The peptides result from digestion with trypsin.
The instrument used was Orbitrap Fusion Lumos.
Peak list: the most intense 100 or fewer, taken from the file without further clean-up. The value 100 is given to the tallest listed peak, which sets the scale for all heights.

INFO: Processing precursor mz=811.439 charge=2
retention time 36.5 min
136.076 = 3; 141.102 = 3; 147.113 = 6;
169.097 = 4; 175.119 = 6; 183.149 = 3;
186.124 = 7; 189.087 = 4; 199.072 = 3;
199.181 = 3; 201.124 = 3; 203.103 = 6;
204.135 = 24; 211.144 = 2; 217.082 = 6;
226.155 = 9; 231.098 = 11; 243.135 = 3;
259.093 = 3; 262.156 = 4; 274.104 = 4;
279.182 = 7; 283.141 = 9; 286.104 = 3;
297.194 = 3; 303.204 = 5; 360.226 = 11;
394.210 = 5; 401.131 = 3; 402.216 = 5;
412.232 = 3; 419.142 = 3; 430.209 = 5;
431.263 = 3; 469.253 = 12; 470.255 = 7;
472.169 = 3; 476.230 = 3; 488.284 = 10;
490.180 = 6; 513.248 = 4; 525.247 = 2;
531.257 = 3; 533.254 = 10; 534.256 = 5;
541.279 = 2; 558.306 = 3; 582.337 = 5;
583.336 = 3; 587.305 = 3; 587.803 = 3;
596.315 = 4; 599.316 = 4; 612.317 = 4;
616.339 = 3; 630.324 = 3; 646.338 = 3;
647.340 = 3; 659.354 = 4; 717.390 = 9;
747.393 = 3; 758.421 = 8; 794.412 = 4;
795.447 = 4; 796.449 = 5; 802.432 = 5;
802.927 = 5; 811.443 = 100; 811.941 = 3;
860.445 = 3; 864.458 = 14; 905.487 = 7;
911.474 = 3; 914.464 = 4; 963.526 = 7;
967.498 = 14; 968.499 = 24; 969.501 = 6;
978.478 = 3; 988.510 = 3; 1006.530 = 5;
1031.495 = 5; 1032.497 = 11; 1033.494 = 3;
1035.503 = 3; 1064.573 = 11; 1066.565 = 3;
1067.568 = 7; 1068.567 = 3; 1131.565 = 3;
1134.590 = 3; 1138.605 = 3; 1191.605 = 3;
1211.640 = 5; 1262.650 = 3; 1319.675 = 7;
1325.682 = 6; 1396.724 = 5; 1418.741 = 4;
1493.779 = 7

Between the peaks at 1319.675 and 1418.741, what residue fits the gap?
Gap: 99.066 | Match: valine (V) | Residue mass: 99.068

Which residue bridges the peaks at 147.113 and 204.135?
Observed difference: 57.022. Matching residue: glycine (G). Residue mass: 57.021.

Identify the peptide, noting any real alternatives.
KPANFTVFTQGAGVGK - 0.99

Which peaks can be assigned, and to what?
141.10: internal PA-CO
147.11: y_1
169.10: internal PA
186.12: y_2-H2O
201.12: internal TV
204.14: y_2
226.16: b_2
279.18: b_3-H2O
283.14: internal PAN
297.19: b_3
303.20: y_3
360.23: y_4
394.21: b_4-NH3
430.21: internal PANF
431.26: y_5
488.28: y_6
531.26: internal PANFT
541.28: b_5-NH3
558.31: b_5
587.31: b_11-H2O²⁺
587.80: b_11-H2O²⁺+i
596.32: b_11²⁺
599.32: y_7-NH3
616.34: y_7
630.32: internal PANFTV
659.35: b_6
717.39: y_8
747.39: y_15²⁺
758.42: b_7
802.43: precursor-H2O²⁺
802.93: precursor-H2O²⁺+i
811.44: precursor²⁺
811.94: precursor²⁺+i
864.46: y_9
905.49: b_8
963.53: y_10
1006.53: b_9
1064.57: y_11
1134.59: b_10
1191.61: b_11
1211.64: y_12
1262.65: b_12
1319.68: b_13
1325.68: y_13
1396.72: y_14
1418.74: b_14
1493.78: y_15

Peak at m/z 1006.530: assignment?
You are looking at b_9 at m/z 1006.530, which corresponds to the first 9 residues (KPANFTVFT), charge 1+.

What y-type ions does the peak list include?
y1, y2, y3, y4, y5, y6, y7, y8, y9, y10, y11, y12, y13, y14 and y15.